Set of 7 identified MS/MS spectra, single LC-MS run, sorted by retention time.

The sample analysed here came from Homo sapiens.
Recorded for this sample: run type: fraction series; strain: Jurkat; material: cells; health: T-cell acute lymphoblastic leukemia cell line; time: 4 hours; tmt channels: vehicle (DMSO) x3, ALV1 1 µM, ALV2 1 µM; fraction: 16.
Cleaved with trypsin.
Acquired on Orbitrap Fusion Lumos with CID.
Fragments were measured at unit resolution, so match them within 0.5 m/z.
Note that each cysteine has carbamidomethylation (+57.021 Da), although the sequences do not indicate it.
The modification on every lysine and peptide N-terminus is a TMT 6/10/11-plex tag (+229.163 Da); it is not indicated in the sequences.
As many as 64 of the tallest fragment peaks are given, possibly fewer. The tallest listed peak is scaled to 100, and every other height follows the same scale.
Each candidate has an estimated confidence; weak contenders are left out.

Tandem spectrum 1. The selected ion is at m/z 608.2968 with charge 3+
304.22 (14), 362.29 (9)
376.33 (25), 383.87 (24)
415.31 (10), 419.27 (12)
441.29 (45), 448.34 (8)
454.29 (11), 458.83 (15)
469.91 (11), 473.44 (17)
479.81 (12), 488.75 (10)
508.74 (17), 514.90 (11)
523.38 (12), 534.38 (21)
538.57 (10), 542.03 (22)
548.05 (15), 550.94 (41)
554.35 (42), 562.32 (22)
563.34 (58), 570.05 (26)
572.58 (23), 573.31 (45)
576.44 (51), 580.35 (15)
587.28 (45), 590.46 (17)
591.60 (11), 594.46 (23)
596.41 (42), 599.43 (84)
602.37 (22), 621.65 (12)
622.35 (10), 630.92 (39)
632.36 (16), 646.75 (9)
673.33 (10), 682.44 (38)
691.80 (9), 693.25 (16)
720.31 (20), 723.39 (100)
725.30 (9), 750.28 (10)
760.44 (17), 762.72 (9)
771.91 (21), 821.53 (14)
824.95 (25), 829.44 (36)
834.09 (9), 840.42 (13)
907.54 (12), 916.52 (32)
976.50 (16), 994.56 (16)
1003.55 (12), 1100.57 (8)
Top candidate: AFDCPSSFQIHER
Est. probability: 99%
Modified residues: only the fixed ones; Cleavages seen: 11 of 12; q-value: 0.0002; Observed mass: 1821.869 Da
Annotation:
mz,ion
723.39,b4
563.34,b3
441.29,y3
554.35,y4
550.94,y9++
630.92,y10++
682.44,y5
829.44,y6
916.52,y7
824.95,b12++
562.32,b8-H2O++
602.37,parent-H2O+++
760.44,b11++
994.56,b7
976.50,b7-H2O
458.83,y7++
304.22,y2
907.54,b6
1003.55,y8
454.29,b6++
415.31,y6++
691.80,b10++
1100.57,y9
448.34,b2

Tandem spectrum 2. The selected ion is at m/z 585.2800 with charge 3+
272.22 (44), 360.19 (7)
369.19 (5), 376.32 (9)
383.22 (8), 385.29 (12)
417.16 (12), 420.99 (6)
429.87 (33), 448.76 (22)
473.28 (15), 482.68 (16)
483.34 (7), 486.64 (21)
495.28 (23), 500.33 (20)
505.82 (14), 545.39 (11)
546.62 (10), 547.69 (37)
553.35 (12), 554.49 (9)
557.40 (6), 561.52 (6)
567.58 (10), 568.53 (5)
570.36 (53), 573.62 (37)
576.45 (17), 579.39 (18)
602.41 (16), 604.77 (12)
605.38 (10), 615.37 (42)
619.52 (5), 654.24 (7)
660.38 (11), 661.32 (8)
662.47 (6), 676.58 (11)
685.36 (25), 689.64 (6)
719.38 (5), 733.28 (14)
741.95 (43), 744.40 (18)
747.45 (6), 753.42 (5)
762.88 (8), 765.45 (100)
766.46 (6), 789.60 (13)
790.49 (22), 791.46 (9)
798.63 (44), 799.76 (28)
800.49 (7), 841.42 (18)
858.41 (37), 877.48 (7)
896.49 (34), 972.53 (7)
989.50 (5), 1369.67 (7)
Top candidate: TVDGYMNEDDLPR
Est. probability: 99%
Modified residues: only the fixed ones; Cleavages seen: 10 of 12; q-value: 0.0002; Observed mass: 1752.818 Da
Annotation:
mz,ion
765.45,b5
570.36,b8++
272.22,y2
741.95,b11++
615.37,y5
858.41,y7
896.49,b6
429.87,y7++
685.36,b10++
495.28,y8++
448.76,b6++
790.49,b12++
500.33,y4
841.42,y7-NH3
744.40,y6
579.39,parent-H2O+++
602.41,b4
505.82,b7++
385.29,y3
545.39,b3
676.58,b10-H2O++
605.38,y10++
383.22,b5++
972.53,y8-NH3
1369.67,b10
483.34,y4-NH3
766.46,b5 isotope
747.45,b5-H2O
561.52,b8-H2O++
989.50,y8

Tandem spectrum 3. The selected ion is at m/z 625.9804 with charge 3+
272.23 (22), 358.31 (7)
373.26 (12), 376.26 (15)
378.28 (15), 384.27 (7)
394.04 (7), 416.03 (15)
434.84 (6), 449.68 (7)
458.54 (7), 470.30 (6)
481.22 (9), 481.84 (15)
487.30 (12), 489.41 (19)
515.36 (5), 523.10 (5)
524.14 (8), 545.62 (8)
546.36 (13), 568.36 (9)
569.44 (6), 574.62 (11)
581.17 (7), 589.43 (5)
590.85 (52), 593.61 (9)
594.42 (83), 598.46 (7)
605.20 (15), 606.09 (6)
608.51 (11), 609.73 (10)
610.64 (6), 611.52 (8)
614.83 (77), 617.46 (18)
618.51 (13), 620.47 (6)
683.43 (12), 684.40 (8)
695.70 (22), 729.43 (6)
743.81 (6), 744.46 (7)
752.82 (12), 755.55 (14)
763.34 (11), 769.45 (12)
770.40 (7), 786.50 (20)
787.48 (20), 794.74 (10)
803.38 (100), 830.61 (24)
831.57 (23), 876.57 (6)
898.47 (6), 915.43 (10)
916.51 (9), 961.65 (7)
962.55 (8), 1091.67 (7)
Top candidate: QPLDFMEGNQNTPR
Est. probability: 99%
Modified residues: only the fixed ones; Cleavages seen: 10 of 13; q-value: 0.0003; Observed mass: 1874.919 Da
Annotation:
mz,ion
803.38,b12++
830.61,b5
272.23,y2
695.70,b10++
786.50,y7
373.26,y3
683.43,b4
487.30,y4
574.62,b8++
915.43,y8
568.36,b3
961.65,b6
358.31,b1
458.54,y8++
898.47,y8-NH3
470.30,y4-NH3
729.43,y6

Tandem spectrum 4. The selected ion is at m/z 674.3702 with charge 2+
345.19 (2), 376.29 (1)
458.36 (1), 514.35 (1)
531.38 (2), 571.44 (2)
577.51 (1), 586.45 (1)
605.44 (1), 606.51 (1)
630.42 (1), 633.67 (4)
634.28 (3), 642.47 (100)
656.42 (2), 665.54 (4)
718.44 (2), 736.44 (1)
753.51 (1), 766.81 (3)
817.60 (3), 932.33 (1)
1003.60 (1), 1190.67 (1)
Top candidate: DLLM(ox)VPMQR
Est. probability: 90%
Modified residues: oxidation on M4; Cleavages seen: 4 of 8; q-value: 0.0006; Observed mass: 1346.726 Da
Annotation:
mz,ion
665.54,parent-H2O++
817.60,b5
531.38,y4
571.44,b3
718.44,b4
458.36,b2

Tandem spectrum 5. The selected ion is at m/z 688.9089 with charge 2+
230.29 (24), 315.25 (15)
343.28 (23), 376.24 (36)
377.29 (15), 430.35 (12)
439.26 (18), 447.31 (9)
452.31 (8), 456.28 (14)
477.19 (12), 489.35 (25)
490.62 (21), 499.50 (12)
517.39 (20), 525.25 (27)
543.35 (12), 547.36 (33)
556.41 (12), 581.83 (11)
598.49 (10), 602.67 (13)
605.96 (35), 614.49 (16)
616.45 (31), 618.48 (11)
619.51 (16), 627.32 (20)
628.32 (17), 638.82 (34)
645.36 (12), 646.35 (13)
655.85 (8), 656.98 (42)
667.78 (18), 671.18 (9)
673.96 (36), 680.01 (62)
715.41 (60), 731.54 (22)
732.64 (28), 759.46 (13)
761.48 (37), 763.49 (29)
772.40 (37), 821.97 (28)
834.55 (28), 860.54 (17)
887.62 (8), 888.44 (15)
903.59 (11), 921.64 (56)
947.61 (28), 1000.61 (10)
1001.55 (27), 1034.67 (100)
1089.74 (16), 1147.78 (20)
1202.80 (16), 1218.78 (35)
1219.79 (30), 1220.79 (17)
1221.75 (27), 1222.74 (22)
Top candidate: ISSVFASPALR
Est. probability: 99%
Modified residues: only the fixed ones; Cleavages seen: 9 of 10; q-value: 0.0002; Observed mass: 1375.803 Da
Annotation:
mz,ion
1034.67,y10
680.01,parent-H2O++
921.64,b7
761.48,y7
616.45,b4
763.49,b5
834.55,b6
947.61,y9
489.35,a3
343.28,b1
517.39,b3
860.54,y8
1089.74,b9
1202.80,b10
614.49,y6
315.25,a1
456.28,y4
430.35,b2
543.35,y5
903.59,b7-H2O
598.49,b4-H2O
1000.61,b8-H2O

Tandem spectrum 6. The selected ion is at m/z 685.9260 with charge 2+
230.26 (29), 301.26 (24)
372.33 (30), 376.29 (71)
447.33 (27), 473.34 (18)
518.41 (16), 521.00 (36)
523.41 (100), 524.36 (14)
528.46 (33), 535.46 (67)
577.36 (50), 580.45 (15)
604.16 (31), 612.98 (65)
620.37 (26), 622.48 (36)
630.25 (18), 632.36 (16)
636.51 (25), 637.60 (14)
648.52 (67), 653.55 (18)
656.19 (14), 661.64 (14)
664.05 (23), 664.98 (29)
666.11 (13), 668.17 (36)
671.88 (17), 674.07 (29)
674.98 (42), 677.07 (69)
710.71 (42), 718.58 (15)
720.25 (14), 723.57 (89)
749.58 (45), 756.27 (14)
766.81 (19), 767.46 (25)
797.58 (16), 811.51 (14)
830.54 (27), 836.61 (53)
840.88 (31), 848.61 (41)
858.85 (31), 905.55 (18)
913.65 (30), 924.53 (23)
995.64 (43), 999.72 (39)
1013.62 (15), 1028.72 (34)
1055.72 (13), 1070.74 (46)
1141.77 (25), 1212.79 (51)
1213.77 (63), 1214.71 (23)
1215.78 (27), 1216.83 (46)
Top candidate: AAYLTVFK
Est. probability: 99%
Modified residues: only the fixed ones; Cleavages seen: 7 of 7; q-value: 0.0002; Observed mass: 1369.837 Da
Annotation:
mz,ion
523.41,y2
723.57,y4
376.29,y1
677.07,parent-H2O++
648.52,b4
535.46,b3
836.61,y5
1070.74,y7
749.58,b5
995.64,b7
848.61,b6
999.72,y6
622.48,y3
372.33,b2
830.54,b6-H2O
301.26,b1
518.41,b3-NH3
524.36,y2 isotope

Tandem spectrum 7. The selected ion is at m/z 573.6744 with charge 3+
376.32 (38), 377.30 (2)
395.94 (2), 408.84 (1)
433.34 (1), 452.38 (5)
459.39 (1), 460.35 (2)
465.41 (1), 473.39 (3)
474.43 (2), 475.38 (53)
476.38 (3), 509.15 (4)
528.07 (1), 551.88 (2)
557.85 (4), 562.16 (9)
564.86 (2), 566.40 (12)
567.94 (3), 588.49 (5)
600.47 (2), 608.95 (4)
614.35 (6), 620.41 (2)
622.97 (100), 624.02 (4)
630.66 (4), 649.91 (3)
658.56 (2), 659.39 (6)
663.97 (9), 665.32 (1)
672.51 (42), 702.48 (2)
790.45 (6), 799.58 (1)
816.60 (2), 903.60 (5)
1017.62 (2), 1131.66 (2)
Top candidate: CGLVMLNNLVK
Est. probability: 99%
Modified residues: only the fixed ones; Cleavages seen: 7 of 10; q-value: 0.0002; Observed mass: 1718.001 Da
Annotation:
mz,ion
622.97,b9++
475.38,y2
672.51,b10++
376.32,y1
566.40,b8++
790.45,b5
659.39,b4
452.38,b6++
588.49,y3
903.60,b6
476.38,y2 isotope
702.48,y4
377.30,y1 isotope
816.60,y5
1131.66,b8
1017.62,b7